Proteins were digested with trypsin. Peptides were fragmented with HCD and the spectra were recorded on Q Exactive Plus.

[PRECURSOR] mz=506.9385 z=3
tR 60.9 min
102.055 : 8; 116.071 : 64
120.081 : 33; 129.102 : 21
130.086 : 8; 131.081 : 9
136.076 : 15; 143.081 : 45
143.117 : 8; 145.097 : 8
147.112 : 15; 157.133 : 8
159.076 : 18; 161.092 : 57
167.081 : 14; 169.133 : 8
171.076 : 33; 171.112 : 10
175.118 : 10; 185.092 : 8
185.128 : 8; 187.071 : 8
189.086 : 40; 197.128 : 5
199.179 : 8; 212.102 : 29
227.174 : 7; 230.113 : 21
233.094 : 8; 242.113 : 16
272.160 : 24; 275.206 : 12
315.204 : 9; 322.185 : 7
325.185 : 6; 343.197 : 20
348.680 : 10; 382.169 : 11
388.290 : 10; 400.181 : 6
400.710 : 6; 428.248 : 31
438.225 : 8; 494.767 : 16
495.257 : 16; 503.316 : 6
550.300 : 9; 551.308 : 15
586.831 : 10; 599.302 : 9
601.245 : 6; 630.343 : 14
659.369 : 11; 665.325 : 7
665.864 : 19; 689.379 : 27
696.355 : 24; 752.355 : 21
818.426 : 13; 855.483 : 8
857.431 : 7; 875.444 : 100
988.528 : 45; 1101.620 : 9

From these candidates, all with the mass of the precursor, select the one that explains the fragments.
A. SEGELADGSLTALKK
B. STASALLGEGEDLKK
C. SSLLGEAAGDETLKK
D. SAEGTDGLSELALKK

Answer: B

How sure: almost certain, 99%
Interpreted peaks: 147.112 y1, 275.206 y2, 388.290 y3, 503.316 y4, 689.379 y6, 818.426 y7, 875.444 y8, 438.225 y8(2+), 988.528 y9, 494.767 y9(2+), 1101.620 y10, 551.308 y10(2+), 586.831 y11(2+), 630.343 y12(2+), 665.864 y13(2+), 189.086 b2, 129.102 y1-18, 130.086 y1-17, 400.710 y7-18(2+), 857.431 y8-18, 171.076 b2-18, 242.113 b3-18, 400.181 b5-18, 161.092 a2, 131.081 int(AS-28), 143.117 int(LG-28), 157.133 int(AL-28), 159.076 int(AS), 171.112 int(LG), 185.128 int(AL), 187.071 int(GE), 199.179 int(LL-28), 212.102 int(ASA-18), 227.174 int(LL), 230.113 int(ASA), 272.160 int(SAL), 343.197 int(ASAL), 102.055 imm. E